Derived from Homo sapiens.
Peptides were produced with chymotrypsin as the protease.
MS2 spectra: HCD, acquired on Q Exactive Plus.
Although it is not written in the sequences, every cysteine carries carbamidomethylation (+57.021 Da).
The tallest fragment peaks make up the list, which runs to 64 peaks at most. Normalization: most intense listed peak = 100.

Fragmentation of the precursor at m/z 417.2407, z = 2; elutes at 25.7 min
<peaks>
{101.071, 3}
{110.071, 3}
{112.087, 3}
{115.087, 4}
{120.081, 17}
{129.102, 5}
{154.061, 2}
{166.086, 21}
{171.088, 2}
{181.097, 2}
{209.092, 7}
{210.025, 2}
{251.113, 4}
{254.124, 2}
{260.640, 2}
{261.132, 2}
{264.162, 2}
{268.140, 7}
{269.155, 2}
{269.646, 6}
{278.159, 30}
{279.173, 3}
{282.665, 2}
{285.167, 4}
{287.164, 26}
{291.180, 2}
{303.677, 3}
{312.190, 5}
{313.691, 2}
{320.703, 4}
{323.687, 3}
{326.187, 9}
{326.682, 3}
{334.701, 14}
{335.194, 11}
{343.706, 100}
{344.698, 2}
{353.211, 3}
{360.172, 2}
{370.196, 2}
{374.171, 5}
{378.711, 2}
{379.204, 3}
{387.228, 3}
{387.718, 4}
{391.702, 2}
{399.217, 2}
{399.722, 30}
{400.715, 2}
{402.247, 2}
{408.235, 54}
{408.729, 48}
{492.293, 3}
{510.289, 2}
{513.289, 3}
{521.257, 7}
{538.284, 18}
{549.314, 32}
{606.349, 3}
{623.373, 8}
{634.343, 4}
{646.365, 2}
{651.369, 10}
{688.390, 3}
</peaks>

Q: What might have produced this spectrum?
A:
1) QRGGRIF [confident, 99%]

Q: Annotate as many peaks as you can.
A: 101.07 [a1] | 112.09 [immonium R-NH3] | 120.08 [immonium F] | 166.09 [y1] | 268.14 [b2-NH3] | 269.16 [b5-H2O++] | 269.65 [b5-NH3++] | 278.16 [b5++] | 279.17 [y2] | 285.17 [b2] | 326.19 [b6-NH3++] | 334.70 [b6++] | 344.70 [y6-NH3++] | 353.21 [y6++] | 408.24 [precursor-H2O++] | 408.73 [precursor-NH3++] | 492.29 [y4] | 538.28 [b5-NH3] | 549.31 [y5] | 651.37 [b6-NH3] | 688.39 [y6-NH3]

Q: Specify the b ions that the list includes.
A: b2, b5 and b6.